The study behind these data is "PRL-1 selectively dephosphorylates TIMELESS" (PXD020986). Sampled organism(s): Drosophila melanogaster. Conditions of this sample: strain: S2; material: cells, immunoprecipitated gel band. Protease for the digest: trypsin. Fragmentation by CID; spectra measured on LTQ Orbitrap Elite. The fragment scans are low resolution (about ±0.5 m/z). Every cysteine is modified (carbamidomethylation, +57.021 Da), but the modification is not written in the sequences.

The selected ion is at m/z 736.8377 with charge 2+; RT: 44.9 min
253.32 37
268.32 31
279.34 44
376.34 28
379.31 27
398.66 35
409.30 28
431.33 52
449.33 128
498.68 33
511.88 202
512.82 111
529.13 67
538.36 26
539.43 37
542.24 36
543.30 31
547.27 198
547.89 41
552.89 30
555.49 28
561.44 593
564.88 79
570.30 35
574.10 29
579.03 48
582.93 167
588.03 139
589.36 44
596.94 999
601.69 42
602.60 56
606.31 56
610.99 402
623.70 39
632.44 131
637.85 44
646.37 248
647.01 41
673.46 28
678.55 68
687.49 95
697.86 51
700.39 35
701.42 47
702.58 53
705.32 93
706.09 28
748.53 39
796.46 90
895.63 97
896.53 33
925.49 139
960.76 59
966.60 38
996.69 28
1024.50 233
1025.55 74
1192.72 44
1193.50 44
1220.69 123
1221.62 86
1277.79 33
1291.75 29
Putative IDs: {"VPEGDHIM[Oxidation]EPVAY": "almost certain"}
Elemental formula: C65H97N15O22S; Calculated mass: 1471.6653 Da; Mass error: -3.0 ppm; Explained intensity: 37%; Bond coverage: 7 of 12; Source protein: Protein timeless (tim, P49021); Residues: 1031-1043; Taxon: Drosophila melanogaster; Observed mass: 1471.661 Da; Specificity: one end was not made by the enzyme; Order not shown by the fragments: P2-I7
Peak labels: b10^2 at 561.44, b11^2 at 610.99, b12^2 at 646.37, b9 at 1024.50, y4 at 449.33, b11 at 1220.69, b8 at 895.63, y12^2 at 687.49, b11 isotope at 1221.62, b9 isotope at 1025.55, y4-H2O at 431.33, b7 at 748.53, y2 at 253.32, b8 isotope at 896.53, b12 at 1291.75